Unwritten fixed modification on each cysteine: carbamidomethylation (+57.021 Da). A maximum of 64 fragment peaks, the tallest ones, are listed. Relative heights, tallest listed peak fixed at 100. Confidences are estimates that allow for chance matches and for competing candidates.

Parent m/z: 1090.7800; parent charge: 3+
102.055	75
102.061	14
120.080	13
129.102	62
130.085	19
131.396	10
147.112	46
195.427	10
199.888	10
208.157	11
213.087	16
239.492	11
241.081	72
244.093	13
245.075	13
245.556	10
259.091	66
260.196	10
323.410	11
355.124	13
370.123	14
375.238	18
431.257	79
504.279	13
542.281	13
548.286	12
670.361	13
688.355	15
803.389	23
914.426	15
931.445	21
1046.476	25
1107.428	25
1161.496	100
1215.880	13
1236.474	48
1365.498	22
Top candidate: KFVEEEDDDEEEEEENLDDQDEQGNLK at M+1
P(correct): 85%
Other contenders: anything else, 15%
Mods: none
Elemental formula: C132H197N33O64
Monoisotopic mass: 3268.3175 Da
Intensity explained: 81%
Bonds covered: 12 of 26
Peak assignments:
147.112  y1
260.196  y2
431.257  y4
688.355  y6
803.389  y7
931.445  y8
1046.476  y9
1161.496  y10
375.238  b3
504.279  b4
1107.428  b9
1236.474  b10
129.102  y1-18
130.085  y1-17
670.361  y6-18
914.426  y8-17
241.081  EE-18 internal
244.093  EN internal
245.075  ED internal
259.091  EE internal
102.055  Imm-E
120.080  Imm-F

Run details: Organism of origin: Homo sapiens. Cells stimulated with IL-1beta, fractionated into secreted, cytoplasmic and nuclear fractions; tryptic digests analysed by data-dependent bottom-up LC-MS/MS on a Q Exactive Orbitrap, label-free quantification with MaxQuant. The sample: strain: HUVEC (primary human umbilical vein endothelial cells); material: endothelial cells; treatment: interleukin 1-beta; extract: nuclear protein fraction; method: label-free DDA, Q Exactive. Cleaved with trypsin. The experiment used HCD for fragmentation.